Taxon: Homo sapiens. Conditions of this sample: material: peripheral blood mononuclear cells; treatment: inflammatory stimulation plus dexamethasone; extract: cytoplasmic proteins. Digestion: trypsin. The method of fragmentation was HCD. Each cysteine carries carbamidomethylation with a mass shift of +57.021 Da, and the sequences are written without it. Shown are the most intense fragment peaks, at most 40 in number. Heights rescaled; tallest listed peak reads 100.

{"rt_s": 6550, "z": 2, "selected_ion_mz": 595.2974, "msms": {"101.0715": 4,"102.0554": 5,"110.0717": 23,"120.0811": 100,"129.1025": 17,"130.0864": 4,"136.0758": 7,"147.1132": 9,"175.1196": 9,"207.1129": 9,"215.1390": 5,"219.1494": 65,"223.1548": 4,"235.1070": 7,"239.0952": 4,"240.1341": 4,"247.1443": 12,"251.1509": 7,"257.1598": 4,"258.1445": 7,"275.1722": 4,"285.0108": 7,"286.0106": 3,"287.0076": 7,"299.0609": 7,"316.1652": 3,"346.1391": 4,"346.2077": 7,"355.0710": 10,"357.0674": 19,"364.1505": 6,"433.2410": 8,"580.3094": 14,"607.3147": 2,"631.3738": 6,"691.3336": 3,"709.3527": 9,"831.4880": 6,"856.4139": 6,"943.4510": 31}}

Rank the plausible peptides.
FVSFEFSAQK
Assignment confidence: 0.99
Other contenders: none close

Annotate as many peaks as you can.
120.0811 → F immonium
219.1494 → a(2)
943.4510 → y(8)
129.1025 → y(1)-H2O
580.3094 → y(5)
247.1443 → b(2)
207.1129 → internal SF-CO
147.1132 → y(1)
709.3527 → y(6)
433.2410 → y(4)
346.2077 → y(3)
258.1445 → y(2)-NH3
235.1070 → internal SF
364.1505 → internal SFE
856.4139 → y(7)
102.0554 → E immonium
346.1391 → internal SFE-H2O
130.0864 → y(1)-NH3
257.1598 → y(2)-H2O
101.0715 → Q immonium
275.1722 → y(2)
691.3336 → y(6)-H2O
316.1652 → b(3)-H2O

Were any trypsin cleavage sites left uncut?
No site was missed.

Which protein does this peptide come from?
1-phosphatidylinositol 4,5-bisphosphate phosphodiesterase beta-2 (PLCB2, Q00722), residues 558 to 567.

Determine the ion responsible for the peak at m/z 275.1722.
You are looking at y(2) at m/z 275.1722, which corresponds to the last 2 residues (QK), charge 1+.

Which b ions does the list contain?
b2.